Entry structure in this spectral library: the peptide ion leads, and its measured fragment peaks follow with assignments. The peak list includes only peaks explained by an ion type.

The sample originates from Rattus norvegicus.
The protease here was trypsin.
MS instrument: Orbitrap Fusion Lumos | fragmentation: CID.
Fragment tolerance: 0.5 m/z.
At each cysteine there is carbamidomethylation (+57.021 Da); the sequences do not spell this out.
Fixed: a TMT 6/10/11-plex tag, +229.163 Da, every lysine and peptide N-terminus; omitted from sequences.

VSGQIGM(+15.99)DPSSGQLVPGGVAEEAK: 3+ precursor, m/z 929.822
329.23 2 b1+
376.25 4 y1+
447.30 4 y2+
543.99 37 y9++
576.33 3 y3+
593.57 5 y10++
601.33 4 b4+
705.40 4 y4+
714.43 13 b5+
715.40 3 b5+ isotope
745.55 5 b13++
776.42 7 y5+
777.51 3 y5+ isotope
793.08 2 b14-H2O++
802.08 68 b14++
842.71 11 b15-H2O++
851.65 91 b15++
878.19 2 y16++
918.54 6 b7+
919.55 1 b7+ isotope
1006.73 4 b19++
1033.52 9 b8+
1034.49 4 b8+ isotope
1037.75 3 y19++
1086.63 100 y9+
1087.62 41 y9+ isotope
1185.68 7 y10+
1206.90 6 b23++
1217.61 2 b10+
1304.62 1 b11+
1602.85 2 b14+
1701.93 15 b15+
1702.95 12 b15+ isotope
Confidence: 99%

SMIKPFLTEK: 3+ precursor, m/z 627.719
376.26 31 y1+
459.71 100 b4++
505.31 17 y2+
561.20 38 b3+
562.22 18 b3+ isotope
581.88 71 b6++
606.39 77 y3+
607.26 23 y3+ isotope
621.64 77 precursor-H2O+++
638.47 35 b7++
660.80 20 y7++
689.07 36 b8++
719.44 19 y4+
744.39 16 b9-H2O++
753.50 46 b9++
782.95 19 y9++
963.56 70 y6+
964.53 16 y6+ isotope
Confidence: 99%

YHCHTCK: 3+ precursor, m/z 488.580
376.21 6 y1+
387.83 5 y4++
414.17 7 b4++
467.74 16 y5++
482.67 100 precursor-H2O+++
530.28 6 b2+
536.27 10 y2+
637.40 13 y3+
638.38 2 y3+ isotope
690.31 4 b3+
Confidence: 95%